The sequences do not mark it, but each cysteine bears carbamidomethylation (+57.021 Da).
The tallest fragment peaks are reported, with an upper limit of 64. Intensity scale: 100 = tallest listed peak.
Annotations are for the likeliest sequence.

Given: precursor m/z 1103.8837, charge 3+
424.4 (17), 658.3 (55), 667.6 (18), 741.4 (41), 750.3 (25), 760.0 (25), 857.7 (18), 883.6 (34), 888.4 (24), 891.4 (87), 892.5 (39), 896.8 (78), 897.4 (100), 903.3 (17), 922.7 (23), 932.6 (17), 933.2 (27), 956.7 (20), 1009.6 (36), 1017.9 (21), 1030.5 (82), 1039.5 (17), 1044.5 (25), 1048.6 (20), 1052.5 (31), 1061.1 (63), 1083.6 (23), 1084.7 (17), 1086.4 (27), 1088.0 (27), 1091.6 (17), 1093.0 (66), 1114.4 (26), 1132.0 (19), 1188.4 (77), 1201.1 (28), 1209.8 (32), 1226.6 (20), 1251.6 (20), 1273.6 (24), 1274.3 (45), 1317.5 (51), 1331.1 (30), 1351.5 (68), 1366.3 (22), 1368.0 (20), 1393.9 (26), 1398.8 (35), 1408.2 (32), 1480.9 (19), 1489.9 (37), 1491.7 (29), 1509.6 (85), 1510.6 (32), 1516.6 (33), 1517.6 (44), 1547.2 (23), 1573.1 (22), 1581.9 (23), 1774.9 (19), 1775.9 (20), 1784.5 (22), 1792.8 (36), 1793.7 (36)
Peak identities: 658.3: y5, 1030.5: y9, 1188.4: y11, 1351.5: y12, 1509.6: y14, 1792.8: y17, 897.4: y17++, 932.6: y18++, 1017.9: y20++, 1209.8: y24++, 1274.3: y25++, 1331.1: y26++, 1366.3: y27++, 1581.9: y31++, 891.4: b8, 1517.6: b15, 1226.6: b25++, 1408.2: b28++, 1489.9: b29++, 1547.2: b30++, 1044.5: y21-H2O++, 1201.1: y24-H2O++, 1052.5: b21-H2O++, 1317.5: b27-H2O++, 1132.0: b23-NH3++ or b23-H2O++, 892.5: b8 isotope, 1510.6: y14 isotope, 1793.7: y17 isotope
Potential peptides: {"FTQTTAIKN[+0.9840]TPAGNAPSVGTYSAGDTVYYNAK": "40%", "FTQTTAIKNTPAGNAPSVGTYSAGDTVYYNAK as its M+1 isotope": "40%", "FTQ[+0.9840]TTAIKNTPAGNAPSVGTYSAGDTVYYNAK": "10%"}
Protein: Cell wall hydrolase/muramidase (acm2, F9URD9)
Protein positions: 651-682
Precursor neutral mass: 3308.629 Da

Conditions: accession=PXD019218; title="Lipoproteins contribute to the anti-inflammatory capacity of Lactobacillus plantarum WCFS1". Organism: Lactiplantibacillus plantarum WCFS1. The sample: strain: WCFS1; material: culture supernatant proteins; medium: chemically defined medium; extract: TCA precipitation, SDS-PAGE gel slices; genotype: lgt deletion mutant; fraction: gel slice 2. Protein cleavage by trypsin. Tandem mass spectra were obtained on LTQ Orbitrap by means of CID fragmentation. Expect fragment mass errors of up to 0.5 m/z.